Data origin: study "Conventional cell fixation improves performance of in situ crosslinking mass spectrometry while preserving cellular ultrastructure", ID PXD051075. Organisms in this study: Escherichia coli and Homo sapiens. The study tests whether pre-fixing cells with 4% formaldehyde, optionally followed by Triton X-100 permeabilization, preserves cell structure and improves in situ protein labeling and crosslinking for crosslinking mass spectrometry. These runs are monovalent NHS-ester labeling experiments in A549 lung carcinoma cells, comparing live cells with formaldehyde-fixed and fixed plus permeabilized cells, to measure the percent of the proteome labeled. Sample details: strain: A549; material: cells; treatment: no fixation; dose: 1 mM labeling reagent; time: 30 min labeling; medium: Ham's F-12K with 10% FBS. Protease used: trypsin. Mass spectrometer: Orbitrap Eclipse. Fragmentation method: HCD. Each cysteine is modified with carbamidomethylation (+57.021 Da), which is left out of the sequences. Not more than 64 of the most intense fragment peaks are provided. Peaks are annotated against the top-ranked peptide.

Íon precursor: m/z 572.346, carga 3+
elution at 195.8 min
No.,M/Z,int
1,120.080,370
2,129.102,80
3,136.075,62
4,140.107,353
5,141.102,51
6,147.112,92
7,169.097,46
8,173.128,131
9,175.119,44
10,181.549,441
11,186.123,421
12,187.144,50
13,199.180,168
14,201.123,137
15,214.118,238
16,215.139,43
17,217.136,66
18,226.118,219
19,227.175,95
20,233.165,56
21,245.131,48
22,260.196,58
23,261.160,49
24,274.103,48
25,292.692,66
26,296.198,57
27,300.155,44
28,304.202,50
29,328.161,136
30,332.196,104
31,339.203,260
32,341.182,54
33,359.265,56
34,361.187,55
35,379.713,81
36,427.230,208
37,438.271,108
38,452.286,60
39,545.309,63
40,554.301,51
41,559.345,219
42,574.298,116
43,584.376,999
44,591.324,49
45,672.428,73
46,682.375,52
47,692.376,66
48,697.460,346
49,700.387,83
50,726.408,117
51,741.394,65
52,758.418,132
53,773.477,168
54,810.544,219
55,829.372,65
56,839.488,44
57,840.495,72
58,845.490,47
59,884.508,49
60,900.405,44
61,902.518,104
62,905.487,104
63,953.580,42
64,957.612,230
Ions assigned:
147.112,y1 +K
359.265,y3 +IV
584.376,y5 +PQ
292.692,y5++
697.460,y6 +I
810.544,y7 +I
957.612,y8 +F
214.118,b2 +NV
328.161,b3 +N
427.230,b4 +V
574.298,b5 +F
758.418,b6 +K(+56.03)
379.713,b6++
905.487,b7 +F
129.102,y1-H2O
741.394,b6-NH3
186.123,a2
199.180,int(II-CO)
226.118,int(PQ)
227.175,int(II)
233.165,int(FI-CO)
261.160,int(FI)
304.202,int(FK(+56.03)-CO)
332.196,int(FK(+56.03))
339.203,int(IPQ)
361.187,int(NVF)
438.271,int(PQIV)
452.286,int(IIPQ)
545.309,int(NVFK(+56.03))
120.080,imm(F)
Possible sequences:
1) NVNVFK(+56.03)FIIPQIVK | 0.90
Chemical formula: C84H135N19O19; Calculated mass: 1714.0182 Da; Explained intensity: 63%; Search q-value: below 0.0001; Source protein: L-lactate dehydrogenase B chain (LDHB, P07195); Species: Homo sapiens; Order taken from the database: N1-V2, P10-Q11, I12-V13